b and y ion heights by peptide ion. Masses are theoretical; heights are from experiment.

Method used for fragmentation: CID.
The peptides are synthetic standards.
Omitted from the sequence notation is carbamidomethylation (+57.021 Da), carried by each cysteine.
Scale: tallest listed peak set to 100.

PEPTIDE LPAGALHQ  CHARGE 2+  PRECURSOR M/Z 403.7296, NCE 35
- 147.0764 (7) (y1+)
- 211.1441 (7) (b2+)
- 282.1812 (3) (b3+)
- 284.1353 (2) (y2+)
- 298.6612 (2) (y6++)
- 330.6950 (2) (b7++)
- 339.2027 (4) (b4+)
- 347.1876 (100) (y7++)
- 397.2194 (5) (y3+)
- 468.2565 (2) (y4+)
- 523.3239 (2) (b6+)
- 525.2780 (8) (y5+)
- 596.3151 (24) (y6+)
- 660.3828 (10) (b7+)
- 693.3679 (7) (y7+)

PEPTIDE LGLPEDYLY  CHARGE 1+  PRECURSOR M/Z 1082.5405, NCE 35
- 510.2922 (8) (b5+)
- 573.2555 (2) (y4+)
- 625.3192 (17) (b6+)
- 788.3825 (57) (b7+)
- 799.3509 (100) (y6+)
- 901.4666 (88) (b8+)
- 912.4349 (15) (y7+)
- 969.4564 (1) (y8+)

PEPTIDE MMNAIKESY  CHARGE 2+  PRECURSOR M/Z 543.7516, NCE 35
- 182.0812 (18) (y1+)
- 263.0883 (30) (b2+)
- 263.6290 (3) (y4++)
- 269.1132 (11) (y2+)
- 345.1773 (4) (b6++)
- 377.1312 (16) (b3+)
- 398.1558 (3) (y3+)
- 412.7111 (10) (y7++)
- 448.1683 (28) (b4+)
- 453.2146 (19) (b8++)
- 478.2313 (8) (y8++)
- 526.2507 (70) (y4+)
- 561.2524 (18) (b5+)
- 639.3348 (51) (y5+)
- 689.3473 (3) (b6+)
- 710.3719 (27) (y6+)
- 818.3899 (15) (b7+)
- 824.4149 (100) (y7+)
- 905.4219 (41) (b8+)
- 955.4553 (11) (y8+)

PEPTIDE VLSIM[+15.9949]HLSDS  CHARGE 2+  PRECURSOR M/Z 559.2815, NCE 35
- 213.1598 (22) (b2+)
- 221.0768 (5) (y2+)
- 300.1918 (8) (b3+)
- 308.1089 (3) (y3+)
- 353.1472 (1) (y6++)
- 405.7307 (3) (b7++)
- 413.2758 (4) (b4+)
- 421.1929 (3) (y4+)
- 449.2468 (3) (b8++)
- 453.2053 (17) (y8++)
- 506.7602 (33) (b9++)
- 509.7473 (9) (y9++)
- 697.3702 (4) (b6+)
- 705.2872 (16) (y6+)
- 810.4542 (14) (b7+)
- 818.3713 (9) (y7+)
- 897.4863 (20) (b8+)
- 905.4033 (100) (y8+)
- 1012.5132 (3) (b9+)
- 1018.4874 (3) (y9+)

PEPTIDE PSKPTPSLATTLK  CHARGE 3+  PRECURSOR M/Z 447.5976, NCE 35
- 130.6021 (3) (y2++)
- 147.1128 (6) (y1+)
- 157.0972 (4) (b3++)
- 181.1259 (4) (y3++)
- 185.0921 (7) (b2+)
- 256.1474 (4) (b5++)
- 260.1969 (3) (y2+)
- 304.6738 (8) (b6++)
- 313.1870 (12) (b3+)
- 323.7103 (4) (y6++)
- 348.1898 (11) (b7++)
- 361.2445 (5) (y3+)
- 404.7318 (20) (b8++)
- 410.2398 (7) (b4+)
- 415.7527 (100) (y8++)
- 440.2504 (5) (b9++)
- 462.2922 (26) (y4+)
- 490.7742 (1) (b10++)
- 511.2875 (24) (b5+)
- 514.8030 (8) (y10++)
- 533.3293 (69) (y5+)
- 541.2980 (3) (b11++)
- 578.8505 (19) (y11++)
- 597.8401 (5) (b12++)
- 622.3665 (28) (y12++)
- 646.4134 (31) (y6+)
- 695.3723 (6) (b7+)
- 733.4454 (25) (y7+)
- 808.4564 (2) (b8+)
- 830.4982 (14) (y8+)
- 879.4935 (1) (b9+)
- 1028.5986 (9) (y10+)

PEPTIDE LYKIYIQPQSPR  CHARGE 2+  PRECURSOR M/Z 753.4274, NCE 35
- 272.1717 (3) (y2+)
- 277.1547 (2) (b2+)
- 359.2037 (6) (y3+)
- 405.2496 (10) (b3+)
- 487.2623 (2) (y4+)
- 518.3337 (52) (b4+)
- 584.3151 (86) (y5+)
- 615.3537 (38) (y10++)
- 681.3970 (18) (b5+)
- 696.8853 (4) (y11++)
- 712.3737 (52) (y6+)
- 794.4811 (32) (b6+)
- 825.4577 (38) (y7+)
- 922.5397 (36) (b7+)
- 988.5211 (100) (y8+)
- 1101.6051 (44) (y9+)
- 1147.6510 (3) (b9+)
- 1229.7001 (4) (y10+)
- 1234.6830 (4) (b10+)

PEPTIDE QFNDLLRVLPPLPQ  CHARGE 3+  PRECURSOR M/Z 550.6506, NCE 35
- 244.1292 (100) (y2+)
- 357.2133 (19) (y3+)
- 390.1772 (3) (b3+)
- 444.2403 (3) (b7++)
- 454.2660 (24) (y4+)
- 460.2898 (1) (y8++)
- 493.7745 (24) (b8++)
- 505.2041 (30) (b4+)
- 516.8318 (5) (y9++)
- 647.3693 (1) (b11++)
- 703.9114 (26) (b12++)
- 752.4377 (2) (b13++)
- 887.4734 (2) (b7+)
- 986.5418 (3) (b8+)
- 1099.6259 (2) (b9+)

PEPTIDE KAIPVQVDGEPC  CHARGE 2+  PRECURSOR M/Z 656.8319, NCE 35
- 276.1013 (60) (y2+)
- 313.2234 (22) (b3+)
- 462.1653 (1) (y4+)
- 509.3446 (10) (b5+)
- 567.8113 (4) (b11++)
- 577.1923 (12) (y5+)
- 637.4032 (7) (b6+)
- 676.2607 (4) (y6+)
- 736.4716 (23) (b7+)
- 804.3193 (10) (y7+)
- 851.4985 (4) (b8+)
- 908.5200 (2) (b9+)
- 1000.4404 (58) (y9+)
- 1037.5626 (100) (b10+)
- 1113.5245 (2) (y10+)

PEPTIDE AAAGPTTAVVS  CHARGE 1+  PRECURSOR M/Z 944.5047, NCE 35
- 469.2405 (2) (b6+)
- 570.2882 (5) (b7+)
- 641.3253 (11) (b8+)
- 674.3719 (3) (y7+)
- 731.3934 (6) (y8+)
- 740.3937 (47) (b9+)
- 802.4305 (5) (y9+)
- 839.4622 (100) (b10+)